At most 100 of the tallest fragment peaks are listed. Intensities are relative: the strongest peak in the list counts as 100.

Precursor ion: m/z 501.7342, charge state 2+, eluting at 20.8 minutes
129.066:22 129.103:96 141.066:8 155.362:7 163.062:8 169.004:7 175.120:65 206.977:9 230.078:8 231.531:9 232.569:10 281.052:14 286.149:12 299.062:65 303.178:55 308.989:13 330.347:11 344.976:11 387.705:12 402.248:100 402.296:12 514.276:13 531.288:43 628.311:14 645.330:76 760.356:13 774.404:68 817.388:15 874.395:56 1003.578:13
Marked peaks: {"b(2)": 129.066, "y(1)": 175.120, "DN internal": 230.078, "y(2)-NH3": 286.149, "y(2)": 303.178, "y(3)": 402.248, "y(4)": 531.288, "y(5)-NH3": 628.311, "y(5)": 645.330, "y(6)": 760.356, "y(7)": 817.388, "y(8)": 874.395}
Likeliest peptide: GAGGDNEVQR
Conf.: secure
PTMs: none
Formula: C38H63N15O17
Calculated monoisotopic mass: 1001.4526 Da
Mass error: +1.2 ppm
Explained intensity: 56%
Bonds covered: 8 of 9
Source protein: 26S proteasome regulatory subunit 7 (PSMC2, P35998)
Taxon: Homo sapiens
Neutral mass: 1001.454 Da
Stretches of unproven order: G1-A2

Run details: This one is from Homo sapiens. The data were collected using HCD fragmentation.